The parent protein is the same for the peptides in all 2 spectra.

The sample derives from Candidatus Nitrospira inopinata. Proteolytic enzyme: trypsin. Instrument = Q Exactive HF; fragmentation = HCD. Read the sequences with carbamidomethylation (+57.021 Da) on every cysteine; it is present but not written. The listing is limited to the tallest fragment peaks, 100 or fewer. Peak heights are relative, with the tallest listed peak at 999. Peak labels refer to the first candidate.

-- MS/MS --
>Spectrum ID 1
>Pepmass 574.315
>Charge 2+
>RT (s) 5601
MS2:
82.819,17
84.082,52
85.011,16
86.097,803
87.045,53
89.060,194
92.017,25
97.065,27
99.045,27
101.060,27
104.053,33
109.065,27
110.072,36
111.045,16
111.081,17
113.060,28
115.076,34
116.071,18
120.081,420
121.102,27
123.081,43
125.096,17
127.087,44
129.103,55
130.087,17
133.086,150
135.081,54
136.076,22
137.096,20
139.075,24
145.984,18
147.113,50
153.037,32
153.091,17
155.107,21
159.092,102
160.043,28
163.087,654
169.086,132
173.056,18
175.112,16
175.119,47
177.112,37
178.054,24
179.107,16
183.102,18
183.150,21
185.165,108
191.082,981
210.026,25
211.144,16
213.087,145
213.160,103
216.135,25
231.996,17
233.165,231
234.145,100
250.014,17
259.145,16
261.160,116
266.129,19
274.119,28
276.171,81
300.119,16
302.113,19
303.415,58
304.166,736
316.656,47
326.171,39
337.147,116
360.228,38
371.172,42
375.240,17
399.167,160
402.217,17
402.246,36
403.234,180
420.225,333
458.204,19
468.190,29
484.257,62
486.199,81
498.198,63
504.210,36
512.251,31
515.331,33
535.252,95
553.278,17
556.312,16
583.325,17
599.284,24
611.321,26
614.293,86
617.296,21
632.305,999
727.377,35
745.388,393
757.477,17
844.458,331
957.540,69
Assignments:
147.113,y1
234.145,y2
420.225,y3
535.252,y4
632.305,y5
316.656,y5++
745.388,y6
844.458,y7
957.540,y8
191.082,b1
304.166,b2
403.234,b3
129.103,y1-H2O
130.087,y1-NH3
216.135,y2-H2O
402.217,y3-H2O
614.293,y5-H2O
727.377,y6-H2O
163.087,a1
276.171,a2
375.240,a3
183.150,int LP-CO
185.165,int IV-CO
211.144,int LP
213.087,int PD
213.160,int IV
274.119,int WS
302.113,int DW
326.171,int LPD
399.167,int PDW
486.199,int PDWS
512.251,int LPDW
84.082,immonium K-NH3
86.097,immonium L/I
120.081,immonium F
159.092,immonium W
Best match: [Carbamyl]-FIVLPDWSK
How sure: 90%

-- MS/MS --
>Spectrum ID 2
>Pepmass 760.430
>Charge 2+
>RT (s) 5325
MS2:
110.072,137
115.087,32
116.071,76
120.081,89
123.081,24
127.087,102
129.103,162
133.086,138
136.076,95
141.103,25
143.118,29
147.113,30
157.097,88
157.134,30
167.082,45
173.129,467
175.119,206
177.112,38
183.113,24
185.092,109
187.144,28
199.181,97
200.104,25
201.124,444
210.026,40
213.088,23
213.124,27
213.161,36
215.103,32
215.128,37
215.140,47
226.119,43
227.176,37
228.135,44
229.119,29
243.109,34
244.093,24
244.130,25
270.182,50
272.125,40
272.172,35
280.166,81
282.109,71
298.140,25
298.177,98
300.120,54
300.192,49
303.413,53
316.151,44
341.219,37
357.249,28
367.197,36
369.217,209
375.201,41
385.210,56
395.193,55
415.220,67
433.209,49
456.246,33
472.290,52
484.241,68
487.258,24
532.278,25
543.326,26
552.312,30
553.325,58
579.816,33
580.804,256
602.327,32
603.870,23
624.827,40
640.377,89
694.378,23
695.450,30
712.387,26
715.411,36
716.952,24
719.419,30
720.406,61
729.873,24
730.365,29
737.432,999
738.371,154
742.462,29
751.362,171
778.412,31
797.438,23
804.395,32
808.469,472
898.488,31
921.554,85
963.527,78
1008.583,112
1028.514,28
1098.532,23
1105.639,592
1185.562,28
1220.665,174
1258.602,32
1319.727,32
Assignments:
175.119,y1
543.326,y5
640.377,y6
737.432,y7
369.217,y7++
808.469,y8
921.554,y9
1008.583,y10
1105.639,y11
553.325,y11++
1220.665,y12
1319.727,y13
201.124,b2
300.192,b3
415.220,b4
712.387,b7
719.419,y7-H2O
720.406,y7-NH3
602.327,y12-NH3++
183.113,b2-H2O
694.378,b7-H2O
173.129,a2
157.097,int PS-CO
167.082,int PS-H2O
185.092,int PS
187.144,int TL-CO
213.088,int DP
213.161,int LV
215.103,int VD
215.140,int TL
280.166,int PSI-H2O
282.109,int DPS-H2O
298.177,int PSI
300.120,int DPS
Best match: SLVDPSIAPPGPTLR
How sure: 99%

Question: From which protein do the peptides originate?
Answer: Lcl C-terminal domain-containing protein (NITINOP_0132, A0A0S4KRZ4).

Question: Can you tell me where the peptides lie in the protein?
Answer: FIVLPDWSK (52-60), SLVDPSIAPPGPTLR (111-125).

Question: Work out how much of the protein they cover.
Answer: The coverage comes to 24 of 189 residues, or 13%.